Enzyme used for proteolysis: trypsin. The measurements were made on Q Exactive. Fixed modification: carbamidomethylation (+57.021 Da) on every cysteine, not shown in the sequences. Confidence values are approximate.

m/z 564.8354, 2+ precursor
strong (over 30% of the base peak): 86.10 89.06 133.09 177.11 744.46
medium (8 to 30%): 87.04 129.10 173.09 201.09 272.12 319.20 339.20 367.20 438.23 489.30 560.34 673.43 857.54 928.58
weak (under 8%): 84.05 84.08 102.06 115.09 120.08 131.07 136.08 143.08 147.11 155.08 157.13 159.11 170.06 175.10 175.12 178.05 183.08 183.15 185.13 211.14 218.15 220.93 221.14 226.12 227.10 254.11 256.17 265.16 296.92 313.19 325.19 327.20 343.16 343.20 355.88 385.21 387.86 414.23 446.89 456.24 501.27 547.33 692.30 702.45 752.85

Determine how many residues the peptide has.
Number of residues: 12.

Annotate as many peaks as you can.
imm(L/I) 86.10, y8 744.46, y7 673.43, y6 560.34, b3 272.12, b2 201.09, b4-H2O 367.20, y5 489.30, a2 173.09, y9 857.54, y3 319.20, b5-H2O 438.23, y1-H2O 129.10, y10 928.58, internal AL 185.13, internal AL-CO 157.13, b3-H2O 254.11, b2-H2O 183.08, a1 102.06, internal AAL 256.17, y1 147.11, b4 385.21, y2 218.15, internal AALA 327.20, imm(E-H2O) 84.05, imm(K-NH3) 84.08, internal AA 143.08, internal AA-CO 115.09, internal ALAG 313.19, b5 456.24, internal AGLT 343.20

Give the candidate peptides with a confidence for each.
- EAALALAGLTAK [near certain, 99%]

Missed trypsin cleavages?
It has none.